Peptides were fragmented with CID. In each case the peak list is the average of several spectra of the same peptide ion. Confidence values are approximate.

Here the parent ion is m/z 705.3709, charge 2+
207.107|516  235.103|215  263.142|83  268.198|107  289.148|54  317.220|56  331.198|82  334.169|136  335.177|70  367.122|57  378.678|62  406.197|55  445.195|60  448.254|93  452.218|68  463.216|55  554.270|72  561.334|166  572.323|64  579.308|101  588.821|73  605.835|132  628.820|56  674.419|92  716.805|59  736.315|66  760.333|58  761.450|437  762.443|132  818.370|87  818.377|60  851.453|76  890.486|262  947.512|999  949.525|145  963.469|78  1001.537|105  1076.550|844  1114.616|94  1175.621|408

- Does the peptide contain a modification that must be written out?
  None.

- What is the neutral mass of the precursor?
  1408.727 Da, found by subtracting 1.00728 from the m/z and multiplying the difference by 2.

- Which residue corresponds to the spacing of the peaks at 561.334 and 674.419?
  The difference is 113.085, which corresponds to leucine or isoleucine (L/I), residue mass 113.084.

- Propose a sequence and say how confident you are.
  1. AYVEGESLLMGLK (0.99)

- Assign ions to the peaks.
  947.512: y9
1076.550: y10
207.107: a2
761.450: y7
1175.621: y11
890.486: y8
235.103: b2
561.334: y5
334.169: b3
762.443: y7 M+1
579.308: y11-H2O(2+)
448.254: y4
674.419: y6
335.177: b3 M+1
736.315: b7
445.195: b4-H2O
317.220: y3
463.216: b4